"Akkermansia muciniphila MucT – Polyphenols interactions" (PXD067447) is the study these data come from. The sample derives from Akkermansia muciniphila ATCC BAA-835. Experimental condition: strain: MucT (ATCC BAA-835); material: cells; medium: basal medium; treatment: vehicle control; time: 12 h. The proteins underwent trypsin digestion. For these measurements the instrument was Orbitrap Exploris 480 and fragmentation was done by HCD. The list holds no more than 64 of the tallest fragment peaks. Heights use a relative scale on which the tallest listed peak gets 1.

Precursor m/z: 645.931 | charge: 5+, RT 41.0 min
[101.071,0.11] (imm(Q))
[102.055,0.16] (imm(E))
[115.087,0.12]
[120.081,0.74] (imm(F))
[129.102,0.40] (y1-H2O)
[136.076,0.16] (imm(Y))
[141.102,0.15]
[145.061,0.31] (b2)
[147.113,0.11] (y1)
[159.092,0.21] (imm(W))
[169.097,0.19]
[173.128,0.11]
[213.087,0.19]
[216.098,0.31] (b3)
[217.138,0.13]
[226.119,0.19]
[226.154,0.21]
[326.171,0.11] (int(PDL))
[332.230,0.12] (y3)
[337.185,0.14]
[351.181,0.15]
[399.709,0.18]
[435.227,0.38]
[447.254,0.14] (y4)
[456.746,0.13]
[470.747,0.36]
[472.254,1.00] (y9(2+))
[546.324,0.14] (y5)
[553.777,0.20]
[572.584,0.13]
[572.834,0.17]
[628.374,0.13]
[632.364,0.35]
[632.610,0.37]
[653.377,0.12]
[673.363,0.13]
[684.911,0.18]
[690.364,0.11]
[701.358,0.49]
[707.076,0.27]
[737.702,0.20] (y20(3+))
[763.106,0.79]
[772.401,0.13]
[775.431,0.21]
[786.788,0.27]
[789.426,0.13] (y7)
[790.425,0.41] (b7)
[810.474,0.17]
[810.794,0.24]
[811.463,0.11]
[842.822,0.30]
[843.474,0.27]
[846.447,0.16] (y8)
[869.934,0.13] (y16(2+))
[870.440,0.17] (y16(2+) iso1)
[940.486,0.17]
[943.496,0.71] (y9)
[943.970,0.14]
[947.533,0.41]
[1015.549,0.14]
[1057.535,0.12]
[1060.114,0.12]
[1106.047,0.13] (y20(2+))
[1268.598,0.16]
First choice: SGAFWKLPQPDLFGKYFNGEPGGWVDKGK, very likely
Intensity explained: 40%
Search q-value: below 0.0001
Protein match: Peptidase C39-like domain-containing protein (Amuc_0690, B2UPZ2)
Protein positions: 32-60
Protein's organism: Akkermansia muciniphila
Neutral mass: 3224.619 Da